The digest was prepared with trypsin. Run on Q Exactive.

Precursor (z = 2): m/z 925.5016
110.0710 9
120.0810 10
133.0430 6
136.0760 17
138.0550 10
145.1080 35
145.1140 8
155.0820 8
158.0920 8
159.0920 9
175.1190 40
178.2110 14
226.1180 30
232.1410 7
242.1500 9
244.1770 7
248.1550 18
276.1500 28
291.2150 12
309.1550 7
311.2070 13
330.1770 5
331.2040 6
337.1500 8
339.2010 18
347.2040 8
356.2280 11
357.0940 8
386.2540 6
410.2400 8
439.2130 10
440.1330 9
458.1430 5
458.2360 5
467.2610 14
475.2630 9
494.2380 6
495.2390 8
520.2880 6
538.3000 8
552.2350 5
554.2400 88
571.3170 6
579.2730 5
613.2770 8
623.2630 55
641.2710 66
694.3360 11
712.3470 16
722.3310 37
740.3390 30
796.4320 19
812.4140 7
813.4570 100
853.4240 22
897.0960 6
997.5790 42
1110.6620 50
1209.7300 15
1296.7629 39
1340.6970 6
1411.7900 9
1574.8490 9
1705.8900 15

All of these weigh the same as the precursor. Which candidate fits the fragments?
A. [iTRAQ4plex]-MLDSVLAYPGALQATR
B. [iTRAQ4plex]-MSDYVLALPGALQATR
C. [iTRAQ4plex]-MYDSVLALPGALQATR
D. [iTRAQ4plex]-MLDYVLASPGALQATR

C, peptide [iTRAQ4plex]-MYDSVLALPGALQATR. Matched b and y ions per candidate: 6 for A, 12 for B, 16 for C and 6 for D.

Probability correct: 0.99
What each peak is:
- y8, 813.4570
- b3, 554.2400
- b4, 641.2710
- b4-H2O, 623.2630
- y11, 1110.6620
- y10, 997.5790
- y1, 175.1190
- y13, 1296.7629
- b5-H2O, 722.3310
- cleaved tag, 145.1080
- PGA internal, 226.1180
- b5, 740.3390
- b1, 276.1500
- b6, 853.4240
- y8-NH3, 796.4320
- ALPG internal, 339.2010
- a1, 248.1550
- imm(Y), 136.0760
- a5, 712.3470
- y12, 1209.7300
- PGALQ internal, 467.2610
- b2, 439.2130
- LQ internal, 242.1500
- y4, 475.2630
- b14, 1574.8490
- y14, 1411.7900
- PGALQA internal, 538.3000
- a4, 613.2770
- y1-NH3, 158.0920
- y3, 347.2040
- PG internal, 155.0820
- y5-NH3, 571.3170
- y3-NH3, 330.1770
- y4-NH3, 458.2360